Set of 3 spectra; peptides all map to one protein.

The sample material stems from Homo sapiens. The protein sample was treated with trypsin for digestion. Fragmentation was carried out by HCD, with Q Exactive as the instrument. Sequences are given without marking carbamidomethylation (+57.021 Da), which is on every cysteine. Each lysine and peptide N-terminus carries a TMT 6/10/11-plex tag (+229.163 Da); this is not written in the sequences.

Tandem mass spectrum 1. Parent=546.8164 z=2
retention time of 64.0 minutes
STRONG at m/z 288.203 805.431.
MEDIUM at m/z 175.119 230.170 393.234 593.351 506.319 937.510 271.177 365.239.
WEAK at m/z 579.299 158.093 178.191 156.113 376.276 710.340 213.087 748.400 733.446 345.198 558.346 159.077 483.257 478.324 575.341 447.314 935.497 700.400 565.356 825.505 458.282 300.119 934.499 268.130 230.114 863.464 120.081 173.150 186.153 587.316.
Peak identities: y1 +R = 175.119, y2 +I = 288.203, y5 +SPD = 587.316, y6 +L = 700.400, b1 +Y = 393.234, b2 +L = 506.319, b3 +S = 593.351, b5 +PD = 805.431, y1-NH3 = 158.093, y2-NH3 = 271.177, y4-NH3 = 483.257, b3-H2O = 575.341, a1 = 365.239, a2 = 478.324, a3 = 565.356, internal PD = 213.087, internal SPD = 300.119, cleaved tag = 230.170
Top hit: YLSPDIR (fairly confident)

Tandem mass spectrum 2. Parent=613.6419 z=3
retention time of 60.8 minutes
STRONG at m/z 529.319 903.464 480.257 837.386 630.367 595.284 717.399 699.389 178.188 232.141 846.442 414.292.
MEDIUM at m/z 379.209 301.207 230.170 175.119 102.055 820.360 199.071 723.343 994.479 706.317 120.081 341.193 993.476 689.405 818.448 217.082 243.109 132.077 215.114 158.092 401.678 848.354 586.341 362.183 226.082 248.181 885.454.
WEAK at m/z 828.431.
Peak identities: y1 +R = 175.119, y2 +G = 232.141, y3 +F = 379.209, y4 +T = 480.257, y5 +D = 595.284, y6 +Q = 723.343, y7 +N = 837.386, y9 +GV = 993.476, b1 +A = 301.207, b2 +L = 414.292, b3 +D = 529.319, b4 +T = 630.367, b5 +S = 717.399, b6 +E = 846.442, b7 +G = 903.464, y1-NH3 = 158.092, y2-NH3 = 215.114, y3-NH3 = 362.183, y6-NH3 = 706.317, y7-NH3 = 820.360, b5-H2O = 699.389, b6-H2O = 828.431, b7-H2O = 885.454, a5 = 689.405, a6 = 818.448, internal DT-H2O = 199.071, internal DT = 217.082, internal NQ = 243.109, imm(E) = 102.055, imm(F) = 120.081, cleaved tag = 230.170
Top hit: ALDTSEGVNQDTFGR (confident)

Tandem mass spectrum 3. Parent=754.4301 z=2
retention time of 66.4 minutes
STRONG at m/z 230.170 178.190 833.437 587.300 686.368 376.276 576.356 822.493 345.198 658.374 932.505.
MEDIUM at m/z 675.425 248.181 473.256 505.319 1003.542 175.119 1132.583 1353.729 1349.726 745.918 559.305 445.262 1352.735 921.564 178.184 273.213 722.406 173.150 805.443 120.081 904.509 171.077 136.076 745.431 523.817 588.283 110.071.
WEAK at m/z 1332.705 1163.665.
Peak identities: y1 +K = 376.276, y2 +Q(deam) = 505.319, y3 +A = 576.356, y4 +V = 675.425, y5 +F = 822.493, y6 +V = 921.564, y8 +QN = 1163.665, b1 +D = 345.198, b2 +Q = 473.256, b3 +N = 587.300, b4 +V = 686.368, b5 +F = 833.437, b6 +V = 932.505, b7 +A = 1003.542, b8 +Q(deam) = 1132.583, a2 = 445.262, a3 = 559.305, a4 = 658.374, a5 = 805.443, a6 = 904.509, precursor-H2O++ = 745.431, precursor-NH3++ = 745.918, imm(F) = 120.081, cleaved tag = 230.170
Top hit: DQNVFVAQ(deam)K (confident)

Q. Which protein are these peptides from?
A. Collagen alpha-3(VI) chain (COL6A3, P12111).